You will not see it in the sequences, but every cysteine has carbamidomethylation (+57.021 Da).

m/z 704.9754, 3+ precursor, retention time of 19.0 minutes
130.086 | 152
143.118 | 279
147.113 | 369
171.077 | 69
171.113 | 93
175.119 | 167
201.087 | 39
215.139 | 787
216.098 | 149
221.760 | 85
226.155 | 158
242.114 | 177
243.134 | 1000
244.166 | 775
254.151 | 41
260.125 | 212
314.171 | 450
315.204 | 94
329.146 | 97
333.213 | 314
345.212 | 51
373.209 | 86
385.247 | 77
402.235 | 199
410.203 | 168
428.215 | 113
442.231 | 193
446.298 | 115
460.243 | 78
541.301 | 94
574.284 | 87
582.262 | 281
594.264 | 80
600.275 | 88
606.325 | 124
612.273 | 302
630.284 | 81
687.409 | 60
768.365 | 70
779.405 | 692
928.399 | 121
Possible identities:
1. LEAVSQSSDMHCGHGDSAPK [probable, 90%]
Modified residues: only the fixed ones | Formula: C84H133N27O33S2 | Theoretical neutral mass: 2111.9001 Da | Precursor mass error: +2.0 ppm | Intensity explained: 56% | Bond coverage: 9 of 19 | Precursor neutral mass: 2111.904 Da | Residues whose order the peaks leave open: L1-E2, V4-H11, G13-H14, G15-D16
Fragment ions: 147.113 (y1 +K) | 244.166 (y2 +P) | 315.204 (y3 +A) | 402.235 (y4 +S) | 574.284 (y6 +GD) | 768.365 (y8 +GH) | 928.399 (y9 +C) | 243.134 (b2 +LE) | 314.171 (b3 +A) | 130.086 (y1-NH3) | 226.155 (y2-H2O) | 215.139 (a2) | 143.118 (int(AV-CO)) | 171.113 (int(AV)) | 201.087 (int(EA)) | 216.098 (int(SQ))

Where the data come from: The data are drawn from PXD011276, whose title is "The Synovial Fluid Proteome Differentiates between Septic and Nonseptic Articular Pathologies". This sample is of Equus caballus origin. The study profiles the equine synovial fluid proteome to find protein markers that separate septic from non-septic joint disease, and osteoarthritis from osteochondrosis. Synovial fluid from clinically diagnosed horses and from healthy abattoir joints was compared by label-free quantitative proteomics. The runs here cover the healthy, osteoarthritis and osteochondrosis groups. Conditions of this sample: material: synovial fluid; health: healthy; collection: post mortem, abattoir; extract: ProteoMiner low-abundance protein enrichment, on-bead tryptic digest. Digestion: trypsin. The spectra were recorded on Q Exactive.